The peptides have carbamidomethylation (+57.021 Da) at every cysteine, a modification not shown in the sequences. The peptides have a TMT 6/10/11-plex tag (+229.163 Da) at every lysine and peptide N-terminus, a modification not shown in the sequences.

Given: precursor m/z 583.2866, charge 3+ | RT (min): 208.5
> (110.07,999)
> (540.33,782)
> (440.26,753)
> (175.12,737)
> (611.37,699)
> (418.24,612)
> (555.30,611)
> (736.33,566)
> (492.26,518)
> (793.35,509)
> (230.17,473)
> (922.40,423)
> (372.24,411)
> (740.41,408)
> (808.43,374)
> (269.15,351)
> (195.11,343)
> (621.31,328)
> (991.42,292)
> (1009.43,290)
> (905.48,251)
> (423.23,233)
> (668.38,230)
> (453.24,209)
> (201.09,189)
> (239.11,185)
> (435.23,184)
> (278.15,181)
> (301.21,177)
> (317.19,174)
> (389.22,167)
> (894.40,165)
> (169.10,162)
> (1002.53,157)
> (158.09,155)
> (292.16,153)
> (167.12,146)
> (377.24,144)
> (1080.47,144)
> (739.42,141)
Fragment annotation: 110.07 immonium H; 158.09 y1-NH3; 175.12 y1; 230.17 tag ion; 239.11 int HT; 269.15 y5-H2O^2+; 278.15 y5^2+; 317.19 y3; 377.24 b1; 418.24 y4; 423.23 int ALHT; 492.26 b2; 555.30 y5; 621.31 b3; 668.38 y6; 736.33 b4; 739.42 y7; 793.35 b5; 894.40 a6; 922.40 b6; 991.42 b7-H2O; 1009.43 b7; 1080.47 b8
Sequence: FDEDGESALHTAAR [0.99]
Calculated monoisotopic mass: 1746.8376 Da
Mass error: +0.2 ppm
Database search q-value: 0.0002
Protein: Uncharacterized protein (CHLRE_06g283300v5, A0A2K3DPS7)
Neutral mass: 1746.838 Da
Residues the ladder does not order: none
Probably co-isolated: AAPAAEEAPPPPPPPAAEPPAR/4 at m/z 583.31, with 372.24 b2; 440.26 y4; 540.33 b4; 611.37 b5; 740.41 b6; 808.43 y8; 905.48 y9; 1002.53 y10

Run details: Material from Chlamydomonas reinhardtii was analysed. Sample details: method: TMT 6-plex, Q Exactive Plus. Peptides were generated by digestion with trypsin. Note that fragmentation was by HCD.